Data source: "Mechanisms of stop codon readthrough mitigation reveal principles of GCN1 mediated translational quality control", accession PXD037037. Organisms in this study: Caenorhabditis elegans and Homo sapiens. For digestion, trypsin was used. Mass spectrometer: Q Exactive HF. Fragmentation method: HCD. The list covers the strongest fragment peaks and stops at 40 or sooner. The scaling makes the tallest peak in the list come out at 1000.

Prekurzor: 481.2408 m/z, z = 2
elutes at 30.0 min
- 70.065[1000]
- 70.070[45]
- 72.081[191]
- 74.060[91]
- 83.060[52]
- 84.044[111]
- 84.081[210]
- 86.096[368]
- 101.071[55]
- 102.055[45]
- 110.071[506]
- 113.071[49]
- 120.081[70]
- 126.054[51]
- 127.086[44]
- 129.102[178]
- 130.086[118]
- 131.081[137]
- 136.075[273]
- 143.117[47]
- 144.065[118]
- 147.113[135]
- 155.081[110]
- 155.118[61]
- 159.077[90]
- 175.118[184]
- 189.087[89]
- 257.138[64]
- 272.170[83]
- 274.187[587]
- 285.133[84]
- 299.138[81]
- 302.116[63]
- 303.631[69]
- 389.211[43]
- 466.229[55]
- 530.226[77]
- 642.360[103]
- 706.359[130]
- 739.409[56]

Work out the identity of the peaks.
y1 175.118
y2 274.187
y3 389.211
y6 706.359
b2 159.077
y7-CH4SO 739.409
a2 131.081
internal-PG-CO 127.086
internal-PG 155.081
internal-PGM(ox) 302.116
internal-PGM(ox)ID 530.226
imm P 70.065
imm V 72.081
imm L/I 86.096

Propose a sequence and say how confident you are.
{"ASPGM(ox)IDVR": 0.99}